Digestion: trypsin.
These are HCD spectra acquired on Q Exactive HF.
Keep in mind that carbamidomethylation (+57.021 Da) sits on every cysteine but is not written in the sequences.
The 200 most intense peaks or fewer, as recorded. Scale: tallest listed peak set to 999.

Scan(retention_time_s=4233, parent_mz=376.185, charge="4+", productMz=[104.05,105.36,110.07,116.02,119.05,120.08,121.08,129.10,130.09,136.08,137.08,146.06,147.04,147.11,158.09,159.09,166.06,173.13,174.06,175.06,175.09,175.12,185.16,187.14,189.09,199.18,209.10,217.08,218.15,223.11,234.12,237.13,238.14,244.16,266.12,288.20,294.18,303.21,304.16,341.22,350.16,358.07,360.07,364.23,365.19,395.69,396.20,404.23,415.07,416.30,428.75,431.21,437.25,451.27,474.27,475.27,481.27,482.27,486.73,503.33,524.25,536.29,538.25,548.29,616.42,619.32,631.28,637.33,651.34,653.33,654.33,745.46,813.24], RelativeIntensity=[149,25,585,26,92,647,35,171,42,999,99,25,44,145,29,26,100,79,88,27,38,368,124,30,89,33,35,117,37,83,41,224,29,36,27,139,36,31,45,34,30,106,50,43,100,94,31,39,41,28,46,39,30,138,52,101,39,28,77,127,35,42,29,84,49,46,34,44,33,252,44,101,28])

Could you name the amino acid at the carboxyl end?
Arginine, symbol R.

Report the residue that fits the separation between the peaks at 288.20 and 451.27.
A gap of 163.07 fits tyrosine (Y), residue mass 163.06.

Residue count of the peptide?
The peptide is 12 residues long.

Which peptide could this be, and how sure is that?
VHQFEAHSDYLR
Confidence: 99%

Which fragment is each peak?
Imm-H (110.07), Imm-F (120.08), Imm-F iso1 (121.08), Imm-Y (136.08), Imm-Y iso1 (137.08), y1-NH3 (158.09), y1 (175.12), AH internal (209.10), b2 (237.13), b2 iso1 (238.14), HQ internal (266.12), y2 (288.20), b3 (365.19), y6 2+ (395.69), y6 2+ iso1 (396.20), y7 2+ (431.21), y3 (451.27), y8-H2O 2+ (486.73), y4-H2O (548.29), y5 (653.33), y5 iso1 (654.33)

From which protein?
Probable coatomer subunit beta' (copb-2, Q20168), residues 92 to 103.

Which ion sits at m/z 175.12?
m/z 175.12 = y1; the last residue (R), charge 1+.

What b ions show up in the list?
b2 and b3.